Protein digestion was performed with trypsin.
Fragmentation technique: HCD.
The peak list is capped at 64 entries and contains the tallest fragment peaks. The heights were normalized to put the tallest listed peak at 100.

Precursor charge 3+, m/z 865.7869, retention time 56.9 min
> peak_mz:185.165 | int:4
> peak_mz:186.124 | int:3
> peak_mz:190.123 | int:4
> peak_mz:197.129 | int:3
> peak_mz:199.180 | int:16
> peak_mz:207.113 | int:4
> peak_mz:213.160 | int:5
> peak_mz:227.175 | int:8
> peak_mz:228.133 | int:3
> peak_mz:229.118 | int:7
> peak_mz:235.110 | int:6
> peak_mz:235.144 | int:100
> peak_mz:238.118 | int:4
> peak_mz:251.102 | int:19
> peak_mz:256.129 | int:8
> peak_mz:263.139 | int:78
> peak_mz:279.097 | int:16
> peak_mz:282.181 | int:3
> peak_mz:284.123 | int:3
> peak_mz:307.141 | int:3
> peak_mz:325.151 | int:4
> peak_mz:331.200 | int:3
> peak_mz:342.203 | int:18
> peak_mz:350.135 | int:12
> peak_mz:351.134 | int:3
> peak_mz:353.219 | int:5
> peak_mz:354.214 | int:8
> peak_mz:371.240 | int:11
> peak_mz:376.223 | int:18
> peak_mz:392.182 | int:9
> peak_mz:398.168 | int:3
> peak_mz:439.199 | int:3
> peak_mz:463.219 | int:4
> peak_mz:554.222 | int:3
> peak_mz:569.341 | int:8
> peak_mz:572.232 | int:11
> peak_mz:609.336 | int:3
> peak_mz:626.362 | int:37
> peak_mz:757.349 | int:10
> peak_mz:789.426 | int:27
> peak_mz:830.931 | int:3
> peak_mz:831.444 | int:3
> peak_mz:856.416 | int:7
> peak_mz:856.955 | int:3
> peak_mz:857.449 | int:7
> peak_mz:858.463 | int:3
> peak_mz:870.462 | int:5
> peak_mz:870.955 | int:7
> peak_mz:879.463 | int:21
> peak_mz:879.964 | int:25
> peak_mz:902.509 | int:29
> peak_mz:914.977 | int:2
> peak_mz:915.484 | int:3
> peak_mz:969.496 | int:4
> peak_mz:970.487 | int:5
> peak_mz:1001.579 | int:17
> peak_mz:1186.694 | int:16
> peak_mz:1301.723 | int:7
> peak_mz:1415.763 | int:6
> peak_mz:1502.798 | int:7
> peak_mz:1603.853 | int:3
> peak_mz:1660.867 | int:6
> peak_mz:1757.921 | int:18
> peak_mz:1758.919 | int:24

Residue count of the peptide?
The peptide has 23 residues.

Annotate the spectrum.
235.144 -> a2 | 263.139 -> b2 | 626.362 -> y6 | 902.509 -> y8 | 789.426 -> y7 | 879.964 -> y16 2+ isotope | 1758.919 -> y16 isotope | 879.463 -> y16 2+ | 251.102 -> DY-CO internal | 1757.921 -> y16 | 342.203 -> LLD internal | 376.223 -> b3 | 1001.579 -> y9 | 1186.694 -> y10 | 199.180 -> LL-CO internal | 279.097 -> DY internal | 350.135 -> DYA internal | 371.240 -> y3 | 572.232 -> PGTSND internal | 392.182 -> LDY internal | 354.214 -> y3-NH3 | 256.129 -> PGT internal | 227.175 -> LL internal | 569.341 -> y5 | 870.955 -> y16-NH3 2+ | 1301.723 -> y11 | 229.118 -> LD internal | 1502.798 -> y13 | 1415.763 -> y12 | 235.110 -> YA internal | 1660.867 -> y15 | 213.160 -> VL internal | 870.462 -> y16-H2O 2+ | 463.219 -> LDYA internal | 207.113 -> YA-CO internal | 185.165 -> VL-CO internal | 238.118 -> PGT-H2O internal | 915.484 -> y17 2+ isotope | 228.133 -> y4-NH3 2+ | 197.129 -> PV internal | 609.336 -> y6-NH3 | 1603.853 -> y14 | 830.931 -> y15 2+ | 186.124 -> y3 2+ | 914.977 -> y17 2+

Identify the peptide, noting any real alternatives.
YVLLDYAPGTSNDK[Carbamidomethyl]VLYGPTPVR
Certainty: 90%
Alternative assignments: none in contention

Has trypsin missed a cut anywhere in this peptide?
There are none.

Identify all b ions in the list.
b2 and b3.